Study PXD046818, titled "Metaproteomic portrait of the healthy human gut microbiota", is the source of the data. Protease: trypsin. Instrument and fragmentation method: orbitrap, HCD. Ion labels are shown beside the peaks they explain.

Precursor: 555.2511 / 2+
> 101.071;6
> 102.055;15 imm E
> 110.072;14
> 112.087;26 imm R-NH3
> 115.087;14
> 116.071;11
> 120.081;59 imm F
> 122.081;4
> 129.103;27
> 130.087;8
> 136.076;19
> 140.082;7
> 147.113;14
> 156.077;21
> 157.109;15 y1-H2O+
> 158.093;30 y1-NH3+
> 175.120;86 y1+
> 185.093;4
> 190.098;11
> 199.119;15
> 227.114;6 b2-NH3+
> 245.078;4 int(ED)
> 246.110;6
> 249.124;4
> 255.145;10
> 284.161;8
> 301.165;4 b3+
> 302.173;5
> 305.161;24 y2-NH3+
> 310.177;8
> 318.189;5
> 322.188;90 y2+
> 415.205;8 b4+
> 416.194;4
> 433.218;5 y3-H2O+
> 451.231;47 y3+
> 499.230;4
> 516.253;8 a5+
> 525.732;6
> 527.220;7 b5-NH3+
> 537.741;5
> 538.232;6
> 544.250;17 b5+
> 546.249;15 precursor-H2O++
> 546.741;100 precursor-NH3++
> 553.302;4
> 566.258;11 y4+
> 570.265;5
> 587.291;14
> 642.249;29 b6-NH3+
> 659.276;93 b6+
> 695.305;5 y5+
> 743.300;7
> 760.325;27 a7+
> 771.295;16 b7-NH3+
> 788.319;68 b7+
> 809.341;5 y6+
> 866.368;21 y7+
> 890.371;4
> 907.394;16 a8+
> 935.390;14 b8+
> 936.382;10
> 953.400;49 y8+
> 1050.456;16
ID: RSGNEDEFR (prob. 99%)
Elemental formula: C44H68N16O18
Monoisotopic mass: 1108.4897 Da
Error: -1.9 ppm
Bond coverage: 8 of 8
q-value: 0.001